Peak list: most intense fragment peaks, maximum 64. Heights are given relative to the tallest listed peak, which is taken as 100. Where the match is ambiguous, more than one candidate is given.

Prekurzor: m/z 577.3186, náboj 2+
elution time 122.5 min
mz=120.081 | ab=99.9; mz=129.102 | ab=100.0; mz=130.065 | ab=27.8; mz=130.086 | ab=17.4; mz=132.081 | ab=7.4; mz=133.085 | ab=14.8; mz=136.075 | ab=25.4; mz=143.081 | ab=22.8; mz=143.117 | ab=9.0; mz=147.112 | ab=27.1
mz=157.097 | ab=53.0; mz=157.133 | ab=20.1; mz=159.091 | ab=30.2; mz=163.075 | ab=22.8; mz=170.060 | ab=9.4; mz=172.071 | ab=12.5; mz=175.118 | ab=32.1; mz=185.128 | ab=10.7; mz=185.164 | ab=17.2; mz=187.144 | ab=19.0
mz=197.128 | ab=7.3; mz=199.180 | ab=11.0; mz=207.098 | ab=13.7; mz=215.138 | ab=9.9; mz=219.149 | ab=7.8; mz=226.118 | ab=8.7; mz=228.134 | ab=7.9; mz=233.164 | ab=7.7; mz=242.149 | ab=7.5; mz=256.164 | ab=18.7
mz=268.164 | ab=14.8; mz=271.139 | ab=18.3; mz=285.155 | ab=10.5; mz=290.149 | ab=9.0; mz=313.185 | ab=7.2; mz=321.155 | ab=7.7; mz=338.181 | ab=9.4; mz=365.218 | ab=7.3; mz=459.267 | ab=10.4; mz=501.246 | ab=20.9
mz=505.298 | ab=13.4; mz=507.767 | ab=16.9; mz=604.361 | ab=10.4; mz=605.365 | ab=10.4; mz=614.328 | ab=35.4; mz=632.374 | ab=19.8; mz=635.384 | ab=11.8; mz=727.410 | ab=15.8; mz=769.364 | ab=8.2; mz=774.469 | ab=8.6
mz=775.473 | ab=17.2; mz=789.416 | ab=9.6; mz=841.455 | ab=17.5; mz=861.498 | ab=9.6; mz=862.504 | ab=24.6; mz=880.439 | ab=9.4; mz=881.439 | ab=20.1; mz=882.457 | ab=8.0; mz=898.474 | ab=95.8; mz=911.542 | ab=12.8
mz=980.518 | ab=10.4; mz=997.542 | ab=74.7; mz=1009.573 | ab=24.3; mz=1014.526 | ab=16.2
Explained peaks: a1 (129.10); y7 (898.47); y8 (997.54); b1 (157.10); y4 (614.33); y1 (175.12); immonium Y (136.08); y3 (501.25); b2 (256.16); internal VGN (271.14); y6 (841.46); y5 (727.41); internal GN (172.07); b6-H2O (635.38); internal GNL (285.16); y8-NH3 (980.52); y2 (338.18); internal NL (228.13); y2-NH3 (321.16); b3 (313.19)
Candidates:
- [Carbamyl]-IVGNLLYYR (very strong, 99%)
Matched intensity: 45%
Bonds covered: 8 of 8
Protein's organism: Homo sapiens
Observed mass: 1152.623 Da

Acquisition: Organism(s): Homo sapiens. Sample conditions: run type: fraction series; strain: HEK293; material: cells; dose: 1 mg peptide; fraction: 04. The protease here was trypsin. Fragmentation mode: HCD.